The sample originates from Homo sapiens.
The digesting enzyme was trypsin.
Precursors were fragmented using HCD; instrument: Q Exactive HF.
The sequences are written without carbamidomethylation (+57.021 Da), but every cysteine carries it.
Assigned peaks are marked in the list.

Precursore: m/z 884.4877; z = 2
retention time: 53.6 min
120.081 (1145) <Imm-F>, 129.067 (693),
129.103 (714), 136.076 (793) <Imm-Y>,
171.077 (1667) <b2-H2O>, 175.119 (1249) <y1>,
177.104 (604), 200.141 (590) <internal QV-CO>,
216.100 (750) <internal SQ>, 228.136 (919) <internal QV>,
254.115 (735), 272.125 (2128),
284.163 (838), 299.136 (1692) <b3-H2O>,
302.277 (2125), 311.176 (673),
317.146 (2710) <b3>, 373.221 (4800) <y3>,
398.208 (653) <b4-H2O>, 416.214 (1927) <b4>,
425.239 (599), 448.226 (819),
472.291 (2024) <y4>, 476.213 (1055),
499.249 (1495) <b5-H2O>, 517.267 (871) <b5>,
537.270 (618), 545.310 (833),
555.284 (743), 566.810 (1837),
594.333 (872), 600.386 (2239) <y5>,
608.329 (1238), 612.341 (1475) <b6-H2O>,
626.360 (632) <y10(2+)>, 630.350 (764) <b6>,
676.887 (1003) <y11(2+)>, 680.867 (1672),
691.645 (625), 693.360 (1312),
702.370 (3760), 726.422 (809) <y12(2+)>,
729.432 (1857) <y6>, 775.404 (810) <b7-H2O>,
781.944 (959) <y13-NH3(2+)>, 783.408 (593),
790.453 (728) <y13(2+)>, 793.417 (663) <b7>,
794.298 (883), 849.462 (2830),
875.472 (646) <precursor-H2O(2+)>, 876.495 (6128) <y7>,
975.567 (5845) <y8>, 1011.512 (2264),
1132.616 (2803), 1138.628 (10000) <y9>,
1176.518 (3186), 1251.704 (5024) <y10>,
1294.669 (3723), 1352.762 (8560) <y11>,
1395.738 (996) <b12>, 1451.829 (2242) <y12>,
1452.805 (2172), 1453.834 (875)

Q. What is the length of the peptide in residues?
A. It contains 15 residues.

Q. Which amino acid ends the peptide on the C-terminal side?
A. Arginine [R].

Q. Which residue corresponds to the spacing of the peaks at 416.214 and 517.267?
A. For a gap of 101.053, the match is threonine (T), with residue mass 101.048.

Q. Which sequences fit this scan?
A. TSQVTLYVFEKVPTR
Certainty: 0.99
Not ruled out: n/a

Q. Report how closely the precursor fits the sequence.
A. theoretical_mz=884.4856; error=+2.4 ppm.